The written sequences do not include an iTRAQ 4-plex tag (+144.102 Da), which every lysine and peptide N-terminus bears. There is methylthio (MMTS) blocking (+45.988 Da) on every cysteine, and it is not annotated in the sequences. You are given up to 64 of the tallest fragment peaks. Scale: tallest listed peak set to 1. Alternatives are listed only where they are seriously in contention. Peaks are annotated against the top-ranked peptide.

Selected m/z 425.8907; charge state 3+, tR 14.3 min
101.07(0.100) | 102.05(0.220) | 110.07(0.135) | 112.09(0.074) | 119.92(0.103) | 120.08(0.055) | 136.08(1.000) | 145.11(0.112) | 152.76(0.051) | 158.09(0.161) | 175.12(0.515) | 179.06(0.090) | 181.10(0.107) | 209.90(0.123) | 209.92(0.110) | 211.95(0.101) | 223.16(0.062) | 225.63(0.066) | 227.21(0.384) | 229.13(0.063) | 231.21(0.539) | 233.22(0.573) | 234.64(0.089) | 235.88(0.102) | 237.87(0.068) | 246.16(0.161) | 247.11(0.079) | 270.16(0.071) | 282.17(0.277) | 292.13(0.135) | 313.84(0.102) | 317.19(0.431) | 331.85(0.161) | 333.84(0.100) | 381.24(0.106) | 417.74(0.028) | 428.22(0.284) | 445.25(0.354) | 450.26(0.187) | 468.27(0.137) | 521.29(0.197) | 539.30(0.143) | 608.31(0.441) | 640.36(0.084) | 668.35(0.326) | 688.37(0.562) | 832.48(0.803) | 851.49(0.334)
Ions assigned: 136.08 (imm(Y)); 175.12 (y1); 608.31 (y5); 317.19 (y3); 445.25 (y4); 668.35 (b5); 428.22 (y4-NH3); 282.17 (b1); 102.05 (imm(E)); 521.29 (b4-H2O); 450.26 (b3-H2O); 158.09 (y1-NH3); 246.16 (y2); 539.30 (b4); 468.27 (b3); 292.13 (internal YQ); 110.07 (imm(H)); 145.11 (cleaved tag); 381.24 (b2); 101.07 (imm(Q)); 234.64 (b3++); 640.36 (a5); 112.09 (imm(R-NH3)); 270.16 (b4++); 225.63 (b3-H2O++); 229.13 (y2-NH3)
Potential peptides:
- HVSAEYQAAR (near certain)
PTMs: only the fixed ones | Formula: C52[13C]3H86N17[15N]O17 | Theoretical neutral mass: 1274.6489 Da | Backbone bonds with an ion: 9 of 9 | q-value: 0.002 | Measured neutral mass: 1274.650 Da | Termini: one end was not made by the enzyme | Order taken from the database: none

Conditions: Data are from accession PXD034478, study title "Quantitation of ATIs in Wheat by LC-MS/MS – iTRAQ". The study's record names Triticum aestivum and Triticum turgidum subsp. durum. Sample details: material: wholemeal flour (grain); extract: total extractable protein (50% 1-propanol, Tris-HCl, DTT), tryptic peptides; itraq mix: control cultivar (114, 116) and ATI-silenced line (115, 117). Digestion protease: trypsin. The measurements were made on Q Exactive HF.